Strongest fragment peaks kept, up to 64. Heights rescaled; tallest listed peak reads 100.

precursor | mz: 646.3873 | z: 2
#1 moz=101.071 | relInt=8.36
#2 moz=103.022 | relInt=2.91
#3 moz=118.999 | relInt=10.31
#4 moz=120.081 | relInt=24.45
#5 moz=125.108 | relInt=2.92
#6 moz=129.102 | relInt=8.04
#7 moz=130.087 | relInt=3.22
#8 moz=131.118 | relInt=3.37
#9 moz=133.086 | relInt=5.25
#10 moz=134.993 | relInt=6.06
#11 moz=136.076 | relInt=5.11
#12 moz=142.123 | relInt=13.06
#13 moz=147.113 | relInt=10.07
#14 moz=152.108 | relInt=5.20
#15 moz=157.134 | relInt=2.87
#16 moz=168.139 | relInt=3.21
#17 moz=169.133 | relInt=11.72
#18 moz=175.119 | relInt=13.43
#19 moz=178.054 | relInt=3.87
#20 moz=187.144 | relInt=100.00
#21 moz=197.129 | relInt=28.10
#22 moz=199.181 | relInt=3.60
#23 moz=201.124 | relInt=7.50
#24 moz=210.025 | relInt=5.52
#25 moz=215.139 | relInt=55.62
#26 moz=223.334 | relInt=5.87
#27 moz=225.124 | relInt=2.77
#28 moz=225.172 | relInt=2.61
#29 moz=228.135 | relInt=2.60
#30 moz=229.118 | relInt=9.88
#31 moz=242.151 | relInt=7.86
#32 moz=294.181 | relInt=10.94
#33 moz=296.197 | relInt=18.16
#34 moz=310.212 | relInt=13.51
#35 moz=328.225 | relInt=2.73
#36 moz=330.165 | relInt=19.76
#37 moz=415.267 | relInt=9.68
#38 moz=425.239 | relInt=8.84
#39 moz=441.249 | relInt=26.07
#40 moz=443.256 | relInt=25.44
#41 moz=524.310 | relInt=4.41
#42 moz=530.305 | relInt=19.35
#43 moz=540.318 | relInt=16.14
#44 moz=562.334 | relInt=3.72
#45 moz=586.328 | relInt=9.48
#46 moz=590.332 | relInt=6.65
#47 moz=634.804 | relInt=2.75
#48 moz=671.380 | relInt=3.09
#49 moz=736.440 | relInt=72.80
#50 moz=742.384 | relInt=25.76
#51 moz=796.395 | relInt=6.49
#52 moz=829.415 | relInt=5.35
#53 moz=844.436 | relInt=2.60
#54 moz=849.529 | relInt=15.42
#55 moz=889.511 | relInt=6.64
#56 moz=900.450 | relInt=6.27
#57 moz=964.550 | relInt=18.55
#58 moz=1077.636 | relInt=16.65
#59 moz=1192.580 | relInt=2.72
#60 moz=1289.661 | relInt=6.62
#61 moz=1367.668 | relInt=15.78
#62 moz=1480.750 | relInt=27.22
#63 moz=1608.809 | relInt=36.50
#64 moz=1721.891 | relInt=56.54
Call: LTLDIPVVFFK
Match probability: 0.99
Mods: none
Chemical formula: C65H102N12O15
Calculated monoisotopic mass: 1290.7588 Da
Error: +1.0 ppm
Share of listed intensity explained: 55%
Backbone bonds with an ion: 8 of 10
Protein match: E3 ubiquitin-protein ligase PEP5 (PEP5, P12868)
Precursor neutral mass: 1290.760 Da
Peaks accounted for: 187.144 a(2), 736.440 y(6), 215.139 b(2), 197.129 b(2)-H2O, 441.249 y(3), 120.081 imm. F, 330.165 int TLD, 964.550 y(8), 296.197 int PVV, 1077.636 y(9), 540.318 y(4), 849.529 y(7), 310.212 b(3)-H2O, 294.181 y(2), 147.113 y(1), 229.118 int LD, 425.239 b(4)-H2O, 129.102 y(1)-H2O, 201.124 int LD-CO, 590.332 int PVVFF, 130.087 y(1)-NH3, 328.225 b(3)

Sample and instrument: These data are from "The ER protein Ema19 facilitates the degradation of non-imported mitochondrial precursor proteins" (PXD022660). Organisms in this study: Chlamydomonas reinhardtii and Saccharomyces cerevisiae. Conditions of this sample: material: cell lysate; medium: full medium with 2% glucose; extract: GFP-Trap co-immunoprecipitation, on-bead tryptic digest. Cleaved with trypsin. Data were collected on Q Exactive HF. These are deconvoluted peaks, so an ion of higher charge, the precursor included, can appear at its 1+ m/z.